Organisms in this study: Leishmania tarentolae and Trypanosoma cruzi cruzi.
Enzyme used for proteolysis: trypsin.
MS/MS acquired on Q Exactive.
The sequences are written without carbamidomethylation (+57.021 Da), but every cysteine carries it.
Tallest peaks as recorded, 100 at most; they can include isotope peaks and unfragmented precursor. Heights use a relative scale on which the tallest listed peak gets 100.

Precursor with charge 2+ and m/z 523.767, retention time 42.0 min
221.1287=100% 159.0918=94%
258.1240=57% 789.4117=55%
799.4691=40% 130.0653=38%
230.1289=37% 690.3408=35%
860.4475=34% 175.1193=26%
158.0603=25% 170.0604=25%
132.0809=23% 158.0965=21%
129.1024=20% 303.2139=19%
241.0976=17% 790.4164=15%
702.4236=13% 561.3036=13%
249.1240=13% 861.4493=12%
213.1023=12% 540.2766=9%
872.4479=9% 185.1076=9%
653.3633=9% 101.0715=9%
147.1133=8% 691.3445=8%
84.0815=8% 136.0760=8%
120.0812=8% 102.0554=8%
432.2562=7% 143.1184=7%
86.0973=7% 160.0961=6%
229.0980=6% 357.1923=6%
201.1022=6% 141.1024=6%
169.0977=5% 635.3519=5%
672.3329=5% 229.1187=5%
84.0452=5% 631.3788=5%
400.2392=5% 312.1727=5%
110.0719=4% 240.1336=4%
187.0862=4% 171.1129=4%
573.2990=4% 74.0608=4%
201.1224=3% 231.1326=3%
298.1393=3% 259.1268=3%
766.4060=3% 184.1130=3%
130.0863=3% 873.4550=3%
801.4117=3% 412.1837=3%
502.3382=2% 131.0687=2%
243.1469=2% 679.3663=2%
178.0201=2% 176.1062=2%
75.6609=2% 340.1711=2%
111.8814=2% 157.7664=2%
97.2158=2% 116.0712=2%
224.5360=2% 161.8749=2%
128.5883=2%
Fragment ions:
m/z 175.12: y1 +R
m/z 303.21: y2 +K
m/z 432.26: y3 +E
m/z 561.30: y4 +E
m/z 690.34: y5 +E
m/z 789.41: y6 +V
m/z 860.45: y7 +A
m/z 258.12: b2 +WA
m/z 357.19: b3 +V
m/z 672.33: y5-H2O
m/z 230.13: a2
m/z 143.12: internal-AV-CO
m/z 171.11: internal-AV
m/z 201.12: internal-VE-CO
m/z 229.12: internal-VE
m/z 84.05: Imm-E-H2O
m/z 84.08: Imm-K-NH3
m/z 102.06: Imm-E
m/z 159.09: Imm-W
m/z 160.10: Imm-W isotope
m/z 231.13: a2 isotope
m/z 259.13: b2 isotope
m/z 691.34: y5 isotope
m/z 790.42: y6 isotope
m/z 861.45: y7 isotope
Best match: WAVEEEKR (very high)
Elemental formula: C46H71N13O15
Monoisotopic mass: 1045.5193 Da
Matched intensity: 47%
Protein's organism: Leishmania tarentolae
Neutral mass: 1045.519 Da